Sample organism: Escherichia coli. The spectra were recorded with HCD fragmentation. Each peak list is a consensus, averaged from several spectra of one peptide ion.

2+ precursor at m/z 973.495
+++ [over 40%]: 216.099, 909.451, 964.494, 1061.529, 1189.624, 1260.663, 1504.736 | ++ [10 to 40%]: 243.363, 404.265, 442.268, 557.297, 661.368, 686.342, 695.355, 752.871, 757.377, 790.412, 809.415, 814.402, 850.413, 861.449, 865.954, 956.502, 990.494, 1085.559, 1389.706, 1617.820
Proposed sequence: SQILDEAKAEAEQERTK
Reliability: 99%
Modified residues: none; Formula: C80H136N24O32; Theoretical neutral mass: 1944.9752 Da; Bonds covered: 12 of 16; From protein: ATP synthase subunit b (atpF, P0ABA0); Residues: 84-100; Taxon: Escherichia coli; Stretches of unproven order: S1-Q2, Q13-E14, R15-K17
Fragment ions: b2 = 216.099 | y3 = 404.265 | b4 = 442.268 | b5 = 557.297 | y5 = 661.368 | b6 = 686.342 | y12 2+ = 695.355 | y13 2+ = 752.871 | b7 = 757.377 | y6 = 790.412 | y14 2+ = 809.415 | y7 = 861.449 | y15 2+ = 865.954 | precursor-H2O 2+ = 964.494 | y8 = 990.494 | y9 = 1061.529 | b10 = 1085.559 | y10 = 1189.624 | y11 = 1260.663 | y12 = 1389.706 | y13 = 1504.736 | y14 = 1617.820